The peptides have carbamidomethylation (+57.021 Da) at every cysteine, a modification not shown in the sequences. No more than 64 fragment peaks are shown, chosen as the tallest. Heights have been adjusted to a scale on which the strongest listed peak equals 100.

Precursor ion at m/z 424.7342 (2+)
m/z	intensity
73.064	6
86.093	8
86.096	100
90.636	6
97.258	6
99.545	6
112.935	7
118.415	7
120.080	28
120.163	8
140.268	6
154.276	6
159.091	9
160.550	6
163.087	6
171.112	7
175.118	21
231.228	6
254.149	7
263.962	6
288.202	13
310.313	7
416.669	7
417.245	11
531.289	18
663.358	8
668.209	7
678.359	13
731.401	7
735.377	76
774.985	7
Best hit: IGFNEIR (0.99)
Modifications: none
Precursor error: -1.6 ppm
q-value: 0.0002
Precursor neutral mass: 847.454 Da
Fragment annotation: y1 (175.118), y2 (288.202), y3 (417.245), y4 (531.289), y5 (678.359), y6 (735.377), b2 (171.112), L/I immonium (86.096), F immonium (120.080)

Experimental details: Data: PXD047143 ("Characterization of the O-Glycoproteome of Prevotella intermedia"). Sample source (organism): Prevotella intermedia ATCC 25611 = DSM 20706. Experimental condition: strain: ATCC 25611. Enzyme: trypsin. The data come from Orbitrap Fusion Lumos.